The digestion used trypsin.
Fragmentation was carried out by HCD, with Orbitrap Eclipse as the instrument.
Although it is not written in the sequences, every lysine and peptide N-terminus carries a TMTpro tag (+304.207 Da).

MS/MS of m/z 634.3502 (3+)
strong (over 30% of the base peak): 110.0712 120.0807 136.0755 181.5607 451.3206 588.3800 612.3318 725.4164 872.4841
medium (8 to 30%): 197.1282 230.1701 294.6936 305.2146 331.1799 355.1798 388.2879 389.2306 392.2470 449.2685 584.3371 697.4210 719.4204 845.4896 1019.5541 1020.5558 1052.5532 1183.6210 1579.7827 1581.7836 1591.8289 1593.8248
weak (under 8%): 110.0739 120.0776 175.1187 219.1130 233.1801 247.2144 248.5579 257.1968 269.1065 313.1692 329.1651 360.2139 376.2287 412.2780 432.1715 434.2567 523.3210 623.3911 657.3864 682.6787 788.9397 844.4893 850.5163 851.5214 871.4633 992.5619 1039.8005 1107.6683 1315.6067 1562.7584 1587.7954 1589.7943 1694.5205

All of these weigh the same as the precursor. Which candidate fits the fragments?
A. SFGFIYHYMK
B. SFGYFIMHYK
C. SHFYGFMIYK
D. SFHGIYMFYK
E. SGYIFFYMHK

Result: E, SGYIFFYMHK. The number of matched b and y ions is 3 for A, 4 for B, 2 for C, 2 for D and 11 for E.

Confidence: 99%
What each peak is: 451.3206: y1, 588.3800: y2, 294.6936: y2^2+, 719.4204: y3, 360.2139: y3^2+, 392.2470: b1, 449.2685: b2, 612.3318: b3, 725.4164: b4, 872.4841: b5, 1019.5541: b6, 584.3371: a3, 697.4210: a4, 844.4893: a5, 269.1065: internal MH, 432.1715: internal YMH, 110.0712: immonium H, 120.0807: immonium F, 136.0755: immonium Y, 305.2146: whole tag